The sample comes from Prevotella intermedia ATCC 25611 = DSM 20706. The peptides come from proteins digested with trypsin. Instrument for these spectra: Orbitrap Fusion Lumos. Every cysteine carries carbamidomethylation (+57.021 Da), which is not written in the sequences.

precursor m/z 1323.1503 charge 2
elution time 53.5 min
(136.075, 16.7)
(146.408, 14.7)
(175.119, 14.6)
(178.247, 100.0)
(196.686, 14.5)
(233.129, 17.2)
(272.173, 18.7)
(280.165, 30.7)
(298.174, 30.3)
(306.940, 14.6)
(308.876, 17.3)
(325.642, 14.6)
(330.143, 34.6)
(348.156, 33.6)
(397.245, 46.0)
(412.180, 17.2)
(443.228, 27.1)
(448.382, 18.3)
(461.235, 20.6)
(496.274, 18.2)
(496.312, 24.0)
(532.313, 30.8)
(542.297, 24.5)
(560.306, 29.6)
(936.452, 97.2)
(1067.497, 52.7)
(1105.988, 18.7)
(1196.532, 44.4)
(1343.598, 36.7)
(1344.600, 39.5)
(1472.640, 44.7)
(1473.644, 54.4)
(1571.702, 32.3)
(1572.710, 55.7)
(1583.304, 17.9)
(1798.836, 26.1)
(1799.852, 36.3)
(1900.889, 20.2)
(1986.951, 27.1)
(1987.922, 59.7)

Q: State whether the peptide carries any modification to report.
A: Nope.

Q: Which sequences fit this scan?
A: {"YPSIVVSTNLVEFEMPAGGTTNYR": "99%"}

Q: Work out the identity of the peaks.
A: 175.12 [y1], 936.45 [y9], 1067.50 [y10], 1196.53 [y11], 1343.60 [y12], 1472.64 [y13], 1571.70 [y14], 1798.84 [y16], 348.16 [b3], 461.24 [b4], 560.31 [b5], 330.14 [b3-H2O], 443.23 [b4-H2O], 542.30 [b5-H2O], 233.13 [a2], 532.31 [a5], 280.17 [internal PSI-H2O], 298.17 [internal PSI], 397.25 [internal PSIV], 496.31 [internal PSIVV], 136.08 [imm Y], 1344.60 [y12 M+1], 1473.64 [y13 M+1], 1572.71 [y14 M+1], 1799.85 [y16 M+1]

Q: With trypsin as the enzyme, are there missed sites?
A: None.

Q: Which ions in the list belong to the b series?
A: b3, b4 and b5.

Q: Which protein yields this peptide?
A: Cell surface protein (CUC04_06505, A0A2G9II70), residues 216 to 239.

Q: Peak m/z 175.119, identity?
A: The identity of the m/z 175.119 peak is y1: the last residue (R), charge 1+.